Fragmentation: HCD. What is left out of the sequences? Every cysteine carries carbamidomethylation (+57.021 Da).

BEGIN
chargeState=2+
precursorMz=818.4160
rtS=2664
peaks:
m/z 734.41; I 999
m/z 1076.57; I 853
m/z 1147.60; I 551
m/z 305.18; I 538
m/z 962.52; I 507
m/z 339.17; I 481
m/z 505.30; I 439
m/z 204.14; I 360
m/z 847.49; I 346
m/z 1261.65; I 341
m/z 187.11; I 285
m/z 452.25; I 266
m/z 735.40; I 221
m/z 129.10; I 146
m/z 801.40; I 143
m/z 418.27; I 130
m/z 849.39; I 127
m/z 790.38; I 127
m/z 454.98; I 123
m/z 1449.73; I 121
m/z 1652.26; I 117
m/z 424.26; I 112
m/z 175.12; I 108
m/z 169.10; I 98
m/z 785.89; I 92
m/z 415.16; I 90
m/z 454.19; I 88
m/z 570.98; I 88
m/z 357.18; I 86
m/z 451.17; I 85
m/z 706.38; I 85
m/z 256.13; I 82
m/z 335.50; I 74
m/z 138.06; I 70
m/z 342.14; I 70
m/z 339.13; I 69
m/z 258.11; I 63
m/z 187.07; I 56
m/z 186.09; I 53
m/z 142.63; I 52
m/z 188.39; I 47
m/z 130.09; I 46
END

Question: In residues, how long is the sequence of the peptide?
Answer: 16 amino acid residues.

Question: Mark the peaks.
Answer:
y2 +GK: 204.14
y3 +T: 305.18
y4 +L: 418.27
y5 +S: 505.30
y7 +TQ: 734.41
y8 +I: 847.49
y9 +D: 962.52
y10 +N: 1076.57
y11 +A: 1147.60
y12 +N: 1261.65
y14 +ST: 1449.73
b2 +VS: 187.11
y1-18: 129.10
y1-17: 130.09
b2-18: 169.10
b3-18: 256.13
b4-18: 357.18
internal-NA: 186.09
internal-NAND: 415.16

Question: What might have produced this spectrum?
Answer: VSSTNANDITQSLTGK (0.99)

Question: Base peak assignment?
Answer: m/z 734.41 represents y7, namely the last 7 residues (TQSLTGK), charge 1+.

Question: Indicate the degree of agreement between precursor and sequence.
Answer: By calculation the m/z is 818.4128, which means an error of +3.9 ppm.